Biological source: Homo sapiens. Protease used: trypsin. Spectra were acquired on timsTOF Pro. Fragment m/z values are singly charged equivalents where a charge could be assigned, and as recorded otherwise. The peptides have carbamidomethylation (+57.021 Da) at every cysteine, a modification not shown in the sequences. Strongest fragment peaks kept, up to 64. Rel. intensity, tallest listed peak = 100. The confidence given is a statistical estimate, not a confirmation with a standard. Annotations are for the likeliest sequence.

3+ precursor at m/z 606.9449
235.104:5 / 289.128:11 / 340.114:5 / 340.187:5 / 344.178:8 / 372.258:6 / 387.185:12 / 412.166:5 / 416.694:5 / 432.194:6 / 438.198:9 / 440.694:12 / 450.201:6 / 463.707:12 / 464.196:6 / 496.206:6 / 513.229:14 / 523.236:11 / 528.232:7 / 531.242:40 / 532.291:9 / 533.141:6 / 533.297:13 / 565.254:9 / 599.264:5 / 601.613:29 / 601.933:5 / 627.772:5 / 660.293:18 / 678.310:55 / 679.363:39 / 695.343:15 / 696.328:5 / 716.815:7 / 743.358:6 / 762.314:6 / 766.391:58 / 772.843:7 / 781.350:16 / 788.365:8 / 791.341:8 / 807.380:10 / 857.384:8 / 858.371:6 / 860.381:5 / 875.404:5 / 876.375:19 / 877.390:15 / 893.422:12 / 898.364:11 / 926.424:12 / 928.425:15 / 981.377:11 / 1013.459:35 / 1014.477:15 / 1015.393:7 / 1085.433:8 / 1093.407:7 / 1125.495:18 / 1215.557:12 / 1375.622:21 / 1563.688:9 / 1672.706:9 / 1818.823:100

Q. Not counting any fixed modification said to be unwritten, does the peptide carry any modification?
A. No.

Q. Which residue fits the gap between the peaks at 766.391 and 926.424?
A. The gap is 160.033, which matches cysteine (C) with carbamidomethylation, residue mass 160.031.

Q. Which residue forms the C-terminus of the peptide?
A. K = lysine.

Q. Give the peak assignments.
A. 372.258 (y3+ +KPK) | 532.291 (y4+ +C) | 679.363 (y5+ +F) | 340.187 (y5++) | 766.391 (y6+ +S) | 926.424 (y7+ +C) | 463.707 (y7++) | 1013.459 (y8+ +S) | 1375.622 (y11+ +SFQ) | 716.815 (y12++ +G) | 781.350 (y13++ +E) | 387.185 (b3+ +KEE) | 531.242 (b5+ +GS) | 678.310 (b6+ +F) | 1672.706 (b14+) | 772.843 (y13-NH3++) | 513.229 (b5-H2O+) | 660.293 (b6-H2O+) | 788.365 (b7-H2O+) | 875.404 (b8-H2O+) | 876.375 (b8-NH3+) | 438.198 (b8-H2O++) | 1818.823 (precursor+) | 450.201 (int. SFQS) | 523.236 (int. SFCK)

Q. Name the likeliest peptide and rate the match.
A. KEEGSFQSCSFCKPK, 99%